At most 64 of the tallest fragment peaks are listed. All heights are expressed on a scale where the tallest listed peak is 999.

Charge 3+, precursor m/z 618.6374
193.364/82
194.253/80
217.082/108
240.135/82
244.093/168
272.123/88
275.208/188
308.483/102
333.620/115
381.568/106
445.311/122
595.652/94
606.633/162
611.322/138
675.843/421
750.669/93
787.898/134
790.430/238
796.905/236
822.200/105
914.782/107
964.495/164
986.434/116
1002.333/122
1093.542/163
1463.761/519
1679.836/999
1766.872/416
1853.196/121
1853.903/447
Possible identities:
- SSSELEKESSESEAVKK (confidence 0.99)
Mods: none | Mass error: +0.1 ppm | Bond coverage: 11 of 16 | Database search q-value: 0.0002 | Residues whose order the peaks leave open: E11-E13, A14-V15
Peaks accounted for:
  1679.84 y15
  1463.76 y13
  1853.90 precursor
  675.84 y12(2+)
  1766.87 y16
  790.43 y7
  796.91 y14(2+)
  275.21 y2
  244.09 b3-H2O
  964.50 y9
  1093.54 y10
  611.32 y11(2+)
  787.90 y14-H2O(2+)
  445.31 y4
  217.08 SE internal

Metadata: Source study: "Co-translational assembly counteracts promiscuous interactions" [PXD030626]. Organism(s): Saccharomyces cerevisiae. Conditions of this sample: material: affinity pull-down eluate. The protease here was trypsin. The mass spectrometer used for acquisition was Orbitrap Fusion Lumos. The peak lists were processed by MaxQuant, which moves fragments of known charge to their 1+ m/z.